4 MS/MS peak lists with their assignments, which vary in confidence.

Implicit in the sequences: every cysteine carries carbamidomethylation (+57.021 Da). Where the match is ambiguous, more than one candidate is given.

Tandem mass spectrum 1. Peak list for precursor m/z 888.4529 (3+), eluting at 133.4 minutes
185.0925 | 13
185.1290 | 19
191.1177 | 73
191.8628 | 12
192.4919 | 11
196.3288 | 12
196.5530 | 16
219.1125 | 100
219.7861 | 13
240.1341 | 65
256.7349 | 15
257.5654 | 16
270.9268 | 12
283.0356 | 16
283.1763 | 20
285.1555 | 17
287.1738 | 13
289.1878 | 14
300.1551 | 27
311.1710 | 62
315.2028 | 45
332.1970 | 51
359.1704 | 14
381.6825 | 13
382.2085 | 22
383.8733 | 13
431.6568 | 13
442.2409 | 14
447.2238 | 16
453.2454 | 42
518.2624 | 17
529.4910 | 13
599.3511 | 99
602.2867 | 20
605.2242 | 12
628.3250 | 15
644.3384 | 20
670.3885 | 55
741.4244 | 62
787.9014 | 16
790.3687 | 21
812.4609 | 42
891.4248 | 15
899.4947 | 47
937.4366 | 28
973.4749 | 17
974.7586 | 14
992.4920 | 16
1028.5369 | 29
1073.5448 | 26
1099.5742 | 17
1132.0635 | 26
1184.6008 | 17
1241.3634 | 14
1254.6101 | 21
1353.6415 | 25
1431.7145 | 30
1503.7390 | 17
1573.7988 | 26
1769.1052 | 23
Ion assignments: no assignments
Candidate peptides: unidentified

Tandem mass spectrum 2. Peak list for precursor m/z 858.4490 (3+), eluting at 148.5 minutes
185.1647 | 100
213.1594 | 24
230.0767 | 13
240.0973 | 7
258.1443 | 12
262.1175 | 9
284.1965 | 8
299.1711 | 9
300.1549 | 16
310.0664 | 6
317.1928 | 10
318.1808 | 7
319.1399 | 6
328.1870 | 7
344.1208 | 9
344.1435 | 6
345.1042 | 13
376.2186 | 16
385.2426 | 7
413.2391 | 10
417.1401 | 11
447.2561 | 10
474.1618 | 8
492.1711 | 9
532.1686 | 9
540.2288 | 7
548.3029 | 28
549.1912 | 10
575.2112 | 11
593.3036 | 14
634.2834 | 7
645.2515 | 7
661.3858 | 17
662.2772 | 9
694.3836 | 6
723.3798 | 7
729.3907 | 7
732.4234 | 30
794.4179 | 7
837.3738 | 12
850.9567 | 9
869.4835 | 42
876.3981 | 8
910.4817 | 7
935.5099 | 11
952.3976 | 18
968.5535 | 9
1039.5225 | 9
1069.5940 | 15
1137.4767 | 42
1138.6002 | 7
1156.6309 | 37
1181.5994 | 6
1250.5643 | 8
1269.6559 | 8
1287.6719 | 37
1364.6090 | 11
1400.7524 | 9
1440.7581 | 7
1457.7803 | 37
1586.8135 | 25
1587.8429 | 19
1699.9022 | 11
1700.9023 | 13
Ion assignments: 185.1647 (a2), 213.1594 (b2), 230.0767 (internal DN), 258.1443 (y2-NH3), 262.1175 (internal NF), 284.1965 (internal GII), 300.1549 (internal IEG), 318.1808 (internal FGI), 319.1399 (internal NFG), 328.1870 (b3), 344.1435 (internal IN[Deamidated]D), 345.1042 (internal N[Deamidated]DN), 376.2186 (y3), 413.2391 (internal GIIE), 447.2561 (y4), 492.1711 (internal N[Deamidated]DNF), 540.2288 (b5-NH3), 548.3029 (y5), 661.3858 (y6), 729.3907 (y14++), 732.4234 (y7), 869.4835 (y8), 935.5099 (y18++), 968.5535 (y9), 1069.5940 (y10), 1156.6309 (y11), 1287.6719 (y12), 1400.7524 (y13), 1440.7581 (y14-NH3), 1457.7803 (y14), 1586.8135 (y15), 1699.9022 (y16), 1700.9023 (y16 13C)
Candidate peptides:
#1 VIN[Deamidated]DNFGIIEGLMSTVHAITATQK, highly likely
#2 VINDN[Deamidated]FGIIEGLMSTVHAITATQK, less likely

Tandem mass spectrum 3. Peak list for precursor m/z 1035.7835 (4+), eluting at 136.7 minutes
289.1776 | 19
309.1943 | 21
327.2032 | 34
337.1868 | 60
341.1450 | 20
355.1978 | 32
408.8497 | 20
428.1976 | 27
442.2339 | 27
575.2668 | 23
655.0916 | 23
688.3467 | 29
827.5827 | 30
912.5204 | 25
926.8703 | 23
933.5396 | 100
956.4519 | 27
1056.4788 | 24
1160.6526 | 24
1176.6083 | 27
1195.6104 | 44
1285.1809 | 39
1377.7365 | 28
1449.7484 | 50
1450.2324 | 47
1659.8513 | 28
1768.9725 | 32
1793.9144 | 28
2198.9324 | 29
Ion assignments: 912.5204 (y15++), 933.5396 (y7), 1285.1809 (y22++), 1377.7365 (y24++), 1449.7484 (y26++), 1659.8513 (y29++)
Candidate peptides:
#1 TVPASVPGICFLSGGQSEEEASIHLNAIN[Deamidated]QVPLHRPWK, less likely
#2 TVPASVPGICFLSGGQSEEEASIHLN[Deamidated]AINQVPLHRPWK, less likely

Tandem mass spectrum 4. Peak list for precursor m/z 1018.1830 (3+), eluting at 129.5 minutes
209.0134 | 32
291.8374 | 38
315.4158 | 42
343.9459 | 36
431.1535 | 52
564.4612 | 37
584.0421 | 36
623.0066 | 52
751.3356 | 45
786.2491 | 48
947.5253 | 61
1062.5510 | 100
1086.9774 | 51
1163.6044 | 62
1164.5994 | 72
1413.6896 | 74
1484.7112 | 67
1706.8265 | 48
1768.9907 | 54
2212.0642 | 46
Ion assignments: 947.5253 (y8), 1062.5510 (y9), 1163.6044 (y10), 1164.5994 (y10 13C), 1413.6896 (y12)
Candidate peptides:
#1 IYEAHVGIASPESTIASYTN[Deamidated]FTTNVLPR, about even

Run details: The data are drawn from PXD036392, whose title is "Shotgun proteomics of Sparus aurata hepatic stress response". Species of origin: Sparus aurata. Proteolysis was carried out with trypsin. Source instrument: Q Exactive.